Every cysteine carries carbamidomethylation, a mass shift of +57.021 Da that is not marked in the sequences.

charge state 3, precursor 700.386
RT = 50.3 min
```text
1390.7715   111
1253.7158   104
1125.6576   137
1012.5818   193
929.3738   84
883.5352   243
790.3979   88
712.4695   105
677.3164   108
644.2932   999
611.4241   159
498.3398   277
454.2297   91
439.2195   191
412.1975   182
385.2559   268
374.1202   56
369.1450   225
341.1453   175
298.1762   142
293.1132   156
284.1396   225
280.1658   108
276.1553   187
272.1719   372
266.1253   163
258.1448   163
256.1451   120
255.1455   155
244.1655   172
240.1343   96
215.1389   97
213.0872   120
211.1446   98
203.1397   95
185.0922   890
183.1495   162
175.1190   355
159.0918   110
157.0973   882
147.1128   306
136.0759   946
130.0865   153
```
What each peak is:
175.12 → y1
272.17 → y2
385.26 → y3
498.34 → y4
611.42 → y5
712.47 → y6
883.54 → y8
1012.58 → y9
1125.66 → y10
1253.72 → y11
1390.77 → y12
185.09 → b2
298.18 → b3
255.15 → y2-NH3
280.17 → b3-H2O
157.10 → a2
183.15 → int PL-CO
211.14 → int PL
215.14 → int TL
256.15 → int PW-CO
266.13 → int QH
284.14 → int PW
412.20 → int PWQ
677.32 → int PWQHQ
790.40 → int PWQHQL
159.09 → imm W
Shortlist: {"SPLPWQHQLEGNTLIIPR": 0.99}
Mods: none
Elemental formula: C96H151N27O26
Matched intensity: 58%
Bonds covered: 13 of 17

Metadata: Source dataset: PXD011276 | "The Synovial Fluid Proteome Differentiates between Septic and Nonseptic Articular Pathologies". Organism of origin: Equus caballus. Sample conditions: material: synovial fluid; health: osteochondrosis; extract: ProteoMiner low-abundance protein enrichment, on-bead tryptic digest. Protease used: trypsin. Tandem mass spectra were obtained on Q Exactive.